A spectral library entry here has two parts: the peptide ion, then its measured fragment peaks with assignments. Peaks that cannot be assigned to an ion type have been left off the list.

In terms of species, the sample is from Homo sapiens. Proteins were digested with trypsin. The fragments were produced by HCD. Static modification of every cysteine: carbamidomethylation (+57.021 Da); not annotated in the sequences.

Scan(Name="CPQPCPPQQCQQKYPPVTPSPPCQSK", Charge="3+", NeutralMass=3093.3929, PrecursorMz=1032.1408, mz=np.array([226.119,230.096,240.079,258.091,289.097,294.181,323.171,368.139,369.123,386.149,395.229,417.155,451.229,483.202,579.316,580.253,611.261,619.286,643.232,647.827,698.330,699.316,708.312,716.339,739.320,803.370,819.346,882.418,900.424,965.391,1001.472,1093.454,1100.542,1197.593,1226.600,1276.634,1294.647,1355.137,1457.710,1509.604]), intensity=np.array([101,111,88,283,62,41,65,70,218,801,80,51,90,147,59,51,57,103,210,343,53,49,72,818,66,71,41,51,453,60,257,50,41,206,236,59,999,66,135,42]), ann=["PQ internal","a2","b2-H2O","b2","QC internal","PPV internal","PQP internal","b3-H2O","b3-NH3","b3","PPVT internal","QQC internal","PPQQ internal","b4","PPVTPS internal","PQPCP internal","PPQQC internal","y5","b5","y12 2+","y6-H2O","y6-NH3","PCPPQQ internal","y6","PPQQCQ internal","y7","b13 2+","y8-H2O","y8","b8","y9","b9","y10","y11","y21 2+","y12-H2O","y12","y23 2+","y13","b12"])
Probability: 99%